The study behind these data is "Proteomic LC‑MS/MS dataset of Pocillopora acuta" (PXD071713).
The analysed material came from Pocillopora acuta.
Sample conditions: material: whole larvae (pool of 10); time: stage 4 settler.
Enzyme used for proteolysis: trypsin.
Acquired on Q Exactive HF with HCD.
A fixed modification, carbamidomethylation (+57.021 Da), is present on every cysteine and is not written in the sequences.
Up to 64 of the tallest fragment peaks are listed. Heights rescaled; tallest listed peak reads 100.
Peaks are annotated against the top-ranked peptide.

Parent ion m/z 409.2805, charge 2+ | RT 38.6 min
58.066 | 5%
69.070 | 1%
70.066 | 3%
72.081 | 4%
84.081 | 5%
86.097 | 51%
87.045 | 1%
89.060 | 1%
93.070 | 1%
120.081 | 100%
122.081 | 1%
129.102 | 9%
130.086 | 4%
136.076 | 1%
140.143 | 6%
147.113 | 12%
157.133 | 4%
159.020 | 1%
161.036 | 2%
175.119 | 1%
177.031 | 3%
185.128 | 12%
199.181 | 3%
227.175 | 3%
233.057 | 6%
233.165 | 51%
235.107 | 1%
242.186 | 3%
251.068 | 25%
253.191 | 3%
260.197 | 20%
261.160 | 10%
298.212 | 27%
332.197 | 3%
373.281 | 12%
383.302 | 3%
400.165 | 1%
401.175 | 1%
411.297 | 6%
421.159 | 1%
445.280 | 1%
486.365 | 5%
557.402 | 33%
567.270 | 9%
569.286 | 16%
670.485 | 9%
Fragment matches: 147.113 -> y1 +K, 260.197 -> y2 +L, 373.281 -> y3 +I, 486.365 -> y4 +I, 557.402 -> y5 +A, 670.485 -> y6 +L, 261.160 -> b2 +FL, 332.197 -> b3 +A, 445.280 -> b4 +I, 129.102 -> y1-H2O, 130.086 -> y1-NH3, 242.186 -> y2-H2O, 233.165 -> a2, 157.133 -> internal LA-CO, 185.128 -> internal LA, 199.181 -> internal II-CO, 227.175 -> internal II, 298.212 -> internal LAI, 411.297 -> internal LAII, 84.081 -> K-NH3 immonium, 86.097 -> L/I immonium, 120.081 -> F immonium
Match: FLAIILK (prob. 0.25) or FIALLLK (prob. 0.25) or FLALLLK (prob. 0.25) or FLALILK (prob. 0.25)